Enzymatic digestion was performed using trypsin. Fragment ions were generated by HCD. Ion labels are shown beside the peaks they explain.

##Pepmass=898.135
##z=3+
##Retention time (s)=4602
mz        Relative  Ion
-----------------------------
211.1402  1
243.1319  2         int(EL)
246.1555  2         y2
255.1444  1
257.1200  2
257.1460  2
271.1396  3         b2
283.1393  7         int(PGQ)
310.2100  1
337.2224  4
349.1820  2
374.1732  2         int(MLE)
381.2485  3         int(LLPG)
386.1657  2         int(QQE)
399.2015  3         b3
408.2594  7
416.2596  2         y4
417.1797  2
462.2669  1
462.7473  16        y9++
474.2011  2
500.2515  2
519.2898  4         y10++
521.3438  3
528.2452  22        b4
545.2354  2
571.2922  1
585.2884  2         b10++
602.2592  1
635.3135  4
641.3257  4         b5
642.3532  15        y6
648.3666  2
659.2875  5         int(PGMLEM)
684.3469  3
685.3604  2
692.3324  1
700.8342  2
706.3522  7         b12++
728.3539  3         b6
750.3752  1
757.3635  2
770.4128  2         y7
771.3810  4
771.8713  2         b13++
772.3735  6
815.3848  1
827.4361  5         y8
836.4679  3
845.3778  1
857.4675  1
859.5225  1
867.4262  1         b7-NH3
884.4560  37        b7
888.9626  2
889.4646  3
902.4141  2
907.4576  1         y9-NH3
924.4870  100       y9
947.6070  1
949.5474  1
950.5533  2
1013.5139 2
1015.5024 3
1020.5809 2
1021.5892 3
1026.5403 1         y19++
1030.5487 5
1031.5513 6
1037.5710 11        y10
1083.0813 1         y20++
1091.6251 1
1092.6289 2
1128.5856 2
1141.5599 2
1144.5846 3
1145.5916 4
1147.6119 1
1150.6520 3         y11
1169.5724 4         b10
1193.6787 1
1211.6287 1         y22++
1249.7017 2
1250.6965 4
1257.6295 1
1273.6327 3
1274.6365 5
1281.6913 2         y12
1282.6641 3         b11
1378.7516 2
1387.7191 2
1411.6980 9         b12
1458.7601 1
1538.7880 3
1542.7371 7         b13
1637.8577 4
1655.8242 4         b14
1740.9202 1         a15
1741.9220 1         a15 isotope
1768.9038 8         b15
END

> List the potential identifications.
[Carbamyl]-VQQELSRPGMLEMLLPGQPEAVAR (prob. 0.99)

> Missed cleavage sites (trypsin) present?
No missed cleavages.